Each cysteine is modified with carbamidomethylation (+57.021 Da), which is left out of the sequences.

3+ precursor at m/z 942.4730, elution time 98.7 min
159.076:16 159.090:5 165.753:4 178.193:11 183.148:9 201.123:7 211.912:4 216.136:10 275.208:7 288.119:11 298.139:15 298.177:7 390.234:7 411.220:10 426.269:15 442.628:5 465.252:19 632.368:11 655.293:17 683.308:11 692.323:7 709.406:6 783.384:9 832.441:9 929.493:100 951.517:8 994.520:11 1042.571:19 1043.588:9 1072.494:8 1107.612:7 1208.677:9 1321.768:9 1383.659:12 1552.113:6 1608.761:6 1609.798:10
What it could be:
1) SAEPLSKPWLEDDDSLLPAEIEDKK [0.90]
PTMs: none; Molecular formula: C125H197N29O45; Calculated mass: 2824.4018 Da; Bonds covered: 8 of 24; Source protein: Interphotoreceptor matrix proteoglycan 2 (IMPG2, Q9BZV3); Organism: Homo sapiens; Measured neutral mass: 2824.397 Da
Peak assignments:
159.076 → b(2)
159.090 → imm(W)
201.123 → int. LS
216.136 → int. SK
275.208 → y(2)
288.119 → b(3)
298.139 → int. AEP
298.177 → int. PLS
390.234 → y(3)
426.269 → int. PLSK
465.252 → y(8)(2+)
632.368 → y(5)
655.293 → int. PAEIED
709.406 → int. PLSKPW
832.441 → y(7)
929.493 → y(8)
1042.571 → y(9)

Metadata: Species: Homo sapiens. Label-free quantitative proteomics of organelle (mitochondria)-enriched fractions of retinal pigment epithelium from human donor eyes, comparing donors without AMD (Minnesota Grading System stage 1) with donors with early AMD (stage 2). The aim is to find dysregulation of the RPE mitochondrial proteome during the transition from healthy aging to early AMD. The protease here was trypsin. The data come from Orbitrap Fusion Lumos.